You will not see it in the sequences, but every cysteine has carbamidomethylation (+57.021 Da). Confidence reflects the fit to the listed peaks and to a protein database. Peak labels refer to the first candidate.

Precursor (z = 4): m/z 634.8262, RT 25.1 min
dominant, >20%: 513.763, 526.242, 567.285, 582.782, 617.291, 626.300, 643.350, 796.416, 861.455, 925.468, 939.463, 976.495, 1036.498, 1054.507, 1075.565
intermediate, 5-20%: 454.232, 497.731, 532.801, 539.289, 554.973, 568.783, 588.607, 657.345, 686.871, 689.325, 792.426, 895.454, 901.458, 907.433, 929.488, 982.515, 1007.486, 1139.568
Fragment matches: 497.731 (b9^2+), 526.242 (b10^2+), 567.285 (b4), 582.782 (b11^2+), 617.291 (b12-H2O^2+), 626.300 (b12^2+), 643.350 (y11^2+), 657.345 (y19^3+), 686.871 (y12^2+), 861.455 (y7), 901.458 (y17^2+), 907.433 (b8), 976.495 (y8), 1075.565 (y9)
Rank 1: SRWHPAGDSGISPIVDSEKEQIK, probability 90%
Modifications: none
Theoretical neutral mass: 2535.2718 Da
Share of listed intensity explained: 58%
Neutral mass: 2535.276 Da
Residues the ladder does not order: S1-H4, P5-A6, G7-D8, P13-I14, S17-K23

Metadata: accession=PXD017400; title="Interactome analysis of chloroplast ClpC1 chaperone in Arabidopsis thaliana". In terms of species, the sample is from Arabidopsis thaliana. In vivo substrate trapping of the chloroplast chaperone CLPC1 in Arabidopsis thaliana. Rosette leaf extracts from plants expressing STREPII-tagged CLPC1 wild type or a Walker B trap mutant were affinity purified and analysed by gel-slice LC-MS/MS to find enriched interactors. Strep-Tactin XT affinity purification, SDS-PAGE, 6 gel slices per lane, in-gel trypsin digestion, nanoLC C18 100 min gradient, Q Exactive data-dependent MS/MS. Proteolytic enzyme: trypsin. Mass spectrometer used: Q Exactive.